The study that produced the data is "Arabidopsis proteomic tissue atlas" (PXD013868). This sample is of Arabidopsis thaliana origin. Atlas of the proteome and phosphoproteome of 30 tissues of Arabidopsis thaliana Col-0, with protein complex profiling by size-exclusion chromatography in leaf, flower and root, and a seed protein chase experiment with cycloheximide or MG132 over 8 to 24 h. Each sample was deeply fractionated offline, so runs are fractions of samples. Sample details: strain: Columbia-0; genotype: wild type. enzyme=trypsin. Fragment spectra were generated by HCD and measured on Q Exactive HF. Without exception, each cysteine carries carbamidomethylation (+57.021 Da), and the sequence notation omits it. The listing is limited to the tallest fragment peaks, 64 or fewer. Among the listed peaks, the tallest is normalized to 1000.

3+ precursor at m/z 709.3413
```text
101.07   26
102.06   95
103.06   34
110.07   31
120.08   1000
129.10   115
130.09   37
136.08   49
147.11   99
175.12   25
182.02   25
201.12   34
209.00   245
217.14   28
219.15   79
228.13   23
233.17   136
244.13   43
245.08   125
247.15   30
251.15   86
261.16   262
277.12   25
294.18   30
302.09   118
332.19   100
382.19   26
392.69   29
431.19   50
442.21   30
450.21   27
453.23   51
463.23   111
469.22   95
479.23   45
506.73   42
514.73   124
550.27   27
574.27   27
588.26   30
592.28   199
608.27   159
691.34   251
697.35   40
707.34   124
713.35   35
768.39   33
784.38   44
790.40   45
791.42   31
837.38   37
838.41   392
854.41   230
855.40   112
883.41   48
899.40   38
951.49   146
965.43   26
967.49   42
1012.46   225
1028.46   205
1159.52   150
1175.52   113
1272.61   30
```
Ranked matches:
1. IHMAPFADEFLFVEM(+15.99)ANK: 0.75
2. IHM(+15.99)APFADEFLFVEMANK: 0.25
Measured neutral mass: 2125.002 Da
Assignments (best match): 102.06 imm. E; 110.07 imm. H; 120.08 imm. F; 129.10 y1-H2O; 130.09 y1-NH3; 147.11 y1; 219.15 internal FV-CO; 244.13 y2-NH3; 245.08 internal DE; 247.15 internal FV; 251.15 b2; 261.16 y2; 277.12 internal EF; 332.19 y3; 382.19 b3; 431.19 internal PFAD; 442.21 b8^2+; 453.23 b4; 479.23 y4; 506.73 b9^2+; 550.27 b5; 608.27 y5; 697.35 b6; 707.34 y6; 768.39 b7; 854.41 y7; 883.41 b8; 967.49 y8; 1012.46 b9; 1159.52 b10; 1272.61 b11